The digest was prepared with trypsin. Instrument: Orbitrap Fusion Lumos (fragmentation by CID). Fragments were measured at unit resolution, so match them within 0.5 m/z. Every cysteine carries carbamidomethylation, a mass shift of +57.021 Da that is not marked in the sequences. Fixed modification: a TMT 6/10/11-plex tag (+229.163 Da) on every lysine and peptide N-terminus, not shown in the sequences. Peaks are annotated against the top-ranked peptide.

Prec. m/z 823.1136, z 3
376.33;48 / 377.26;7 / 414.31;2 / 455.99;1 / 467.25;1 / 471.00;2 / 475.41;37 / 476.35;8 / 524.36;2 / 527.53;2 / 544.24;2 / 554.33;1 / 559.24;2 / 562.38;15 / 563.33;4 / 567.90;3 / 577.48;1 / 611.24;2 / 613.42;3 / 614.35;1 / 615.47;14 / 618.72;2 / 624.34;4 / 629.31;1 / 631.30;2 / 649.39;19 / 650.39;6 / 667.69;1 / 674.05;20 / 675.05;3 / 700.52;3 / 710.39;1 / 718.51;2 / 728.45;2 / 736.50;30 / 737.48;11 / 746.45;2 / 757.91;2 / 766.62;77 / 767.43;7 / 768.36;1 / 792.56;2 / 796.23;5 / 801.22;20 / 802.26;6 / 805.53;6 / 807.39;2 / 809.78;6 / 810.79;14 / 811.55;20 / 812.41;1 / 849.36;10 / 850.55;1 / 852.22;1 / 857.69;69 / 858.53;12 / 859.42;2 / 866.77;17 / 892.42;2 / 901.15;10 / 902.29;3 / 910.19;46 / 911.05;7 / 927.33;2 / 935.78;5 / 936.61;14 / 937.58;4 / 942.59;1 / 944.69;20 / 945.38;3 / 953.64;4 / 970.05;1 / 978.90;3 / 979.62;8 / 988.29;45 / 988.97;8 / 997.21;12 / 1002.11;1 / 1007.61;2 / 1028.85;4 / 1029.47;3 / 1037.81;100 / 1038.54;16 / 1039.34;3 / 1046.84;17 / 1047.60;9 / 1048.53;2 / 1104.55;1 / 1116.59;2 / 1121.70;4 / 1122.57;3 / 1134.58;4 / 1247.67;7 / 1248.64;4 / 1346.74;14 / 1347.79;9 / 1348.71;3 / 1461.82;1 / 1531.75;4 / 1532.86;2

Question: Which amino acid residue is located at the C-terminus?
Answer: Lysine, written K.

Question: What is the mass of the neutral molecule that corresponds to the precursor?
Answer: Result 2466.319 Da; calc: (m/z − 1.00728) × 3.

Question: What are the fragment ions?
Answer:
376.33	y1
377.26	y1 13C
414.31	b2
475.41	y2
476.35	y2 13C
562.38	y3
563.33	y3 13C
567.90	b10²⁺
615.47	b11-H2O²⁺
624.34	b11²⁺
649.39	y4
650.39	y4 13C
674.05	b12²⁺
728.45	b6-H2O
736.50	y5
737.48	y5 13C
766.62	b14²⁺
801.22	b15-H2O²⁺
857.69	b16-H2O²⁺
866.77	b16²⁺
901.15	b17-H2O²⁺
910.19	b17²⁺
936.61	y7
937.58	y7 13C
944.69	b18-H2O²⁺
953.64	b18²⁺
988.29	b19-H2O²⁺
997.21	b19²⁺
1029.47	b9-H2O
1037.81	b20-H2O²⁺
1046.84	b20²⁺
1116.59	b10-H2O
1121.70	y9
1122.57	y9 13C
1134.58	b10
1247.67	b11
1248.64	b11 13C
1346.74	b12
1347.79	b12 13C
1531.75	b14
1532.86	b14 13C

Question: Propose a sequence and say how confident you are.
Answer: ALSSSADDASLVNASISSSVK
Reliability: 0.99
Alternative assignments: none close

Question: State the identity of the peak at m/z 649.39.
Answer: The annotation at m/z 649.39 is y4, which stands for the last 4 residues (SSVK), charge 1+.

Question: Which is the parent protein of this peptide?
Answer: Anillin (ANLN, Q9NQW6), residues 272 to 292.

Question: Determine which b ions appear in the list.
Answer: b2, b10, b11, b12, b14, b16, b17, b18, b19 and b20.